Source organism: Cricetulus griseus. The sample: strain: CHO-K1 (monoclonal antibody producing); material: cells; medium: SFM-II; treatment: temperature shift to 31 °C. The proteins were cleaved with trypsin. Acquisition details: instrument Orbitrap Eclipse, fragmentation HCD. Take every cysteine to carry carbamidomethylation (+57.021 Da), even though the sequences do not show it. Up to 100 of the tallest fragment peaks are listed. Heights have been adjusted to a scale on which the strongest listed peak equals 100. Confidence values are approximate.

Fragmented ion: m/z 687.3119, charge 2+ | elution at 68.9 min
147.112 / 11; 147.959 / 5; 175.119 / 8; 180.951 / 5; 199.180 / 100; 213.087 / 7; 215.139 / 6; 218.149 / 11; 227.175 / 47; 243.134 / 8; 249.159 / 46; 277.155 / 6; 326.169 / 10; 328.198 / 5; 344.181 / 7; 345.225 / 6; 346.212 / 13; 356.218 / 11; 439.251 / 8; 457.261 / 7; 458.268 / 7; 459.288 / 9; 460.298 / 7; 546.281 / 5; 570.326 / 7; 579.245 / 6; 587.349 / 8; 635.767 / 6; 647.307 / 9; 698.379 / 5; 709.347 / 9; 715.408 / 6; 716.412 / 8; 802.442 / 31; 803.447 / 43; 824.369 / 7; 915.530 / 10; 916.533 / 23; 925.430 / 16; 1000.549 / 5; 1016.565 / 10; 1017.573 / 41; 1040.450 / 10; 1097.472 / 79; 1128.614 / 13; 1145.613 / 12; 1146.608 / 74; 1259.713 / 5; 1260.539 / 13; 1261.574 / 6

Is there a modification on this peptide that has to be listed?
Nope.

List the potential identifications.
LYGDTDYLEER
Confidence: very high, 99%

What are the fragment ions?
175.119 y1+, 546.281 y4+, 709.347 y5+, 824.369 y6+, 925.430 y7+, 1040.450 y8+, 1097.472 y9+, 1260.539 y10+, 277.155 b2+, 249.159 a2+
Apparently also in the isolation window: IIETLSQQLQAK, 2+, precursor 686.39. Ions: 147.112 y1+, 218.149 y2+, 227.175 b2+, 356.218 b3+, 457.261 b4+, 459.288 y4+, 587.349 y5+, 715.408 y6+, 802.442 y7+, 1016.565 y9+, 1145.613 y10+